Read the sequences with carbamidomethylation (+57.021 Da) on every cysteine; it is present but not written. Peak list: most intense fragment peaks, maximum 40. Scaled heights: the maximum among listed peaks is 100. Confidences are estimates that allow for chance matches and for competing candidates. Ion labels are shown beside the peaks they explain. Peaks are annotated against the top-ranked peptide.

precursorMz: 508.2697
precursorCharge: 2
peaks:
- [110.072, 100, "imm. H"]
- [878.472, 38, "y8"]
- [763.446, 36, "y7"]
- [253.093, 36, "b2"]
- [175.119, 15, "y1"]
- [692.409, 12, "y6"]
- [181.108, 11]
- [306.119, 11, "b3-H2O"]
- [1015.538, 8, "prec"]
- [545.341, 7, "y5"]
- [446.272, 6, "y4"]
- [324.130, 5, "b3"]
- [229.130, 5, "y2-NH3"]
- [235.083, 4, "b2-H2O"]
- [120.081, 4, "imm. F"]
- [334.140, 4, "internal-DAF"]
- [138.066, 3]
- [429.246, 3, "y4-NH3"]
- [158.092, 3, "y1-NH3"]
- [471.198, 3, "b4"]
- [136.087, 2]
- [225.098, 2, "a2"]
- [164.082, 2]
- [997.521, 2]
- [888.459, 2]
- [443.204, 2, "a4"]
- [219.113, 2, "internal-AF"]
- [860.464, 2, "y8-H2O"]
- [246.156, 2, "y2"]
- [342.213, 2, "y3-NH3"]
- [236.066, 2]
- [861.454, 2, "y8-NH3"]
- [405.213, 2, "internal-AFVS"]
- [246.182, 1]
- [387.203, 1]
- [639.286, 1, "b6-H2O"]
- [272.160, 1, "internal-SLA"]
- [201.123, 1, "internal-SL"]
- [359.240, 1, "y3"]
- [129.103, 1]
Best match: HDAFVSLAR
Probability correct: 0.99
Mods: none
Formula: C45H70N14O13
Calculated monoisotopic mass: 1014.5247 Da
Mass error: +0.2 ppm
Matched intensity: 92%
Cleavages seen: 8 of 8
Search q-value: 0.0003
From protein: Endoplasmic reticulum resident protein 29 (LOC118275131, A0A2H1WVK2)
Position in protein: 58-66
Protein's organism: Spodoptera frugiperda
Order not shown by the fragments: none

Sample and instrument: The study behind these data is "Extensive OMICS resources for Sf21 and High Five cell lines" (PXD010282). The study's record names Spodoptera frugiperda and Trichoplusia ni. Recorded for this sample: strain: Sf21; material: cells; extract: tryptic peptides, high pH reversed-phase prefractionated; method: MaxQuant Andromeda peak list, HCD FTMS. Digestion: trypsin. Charge deconvolution was applied to those fragments whose charge was readable.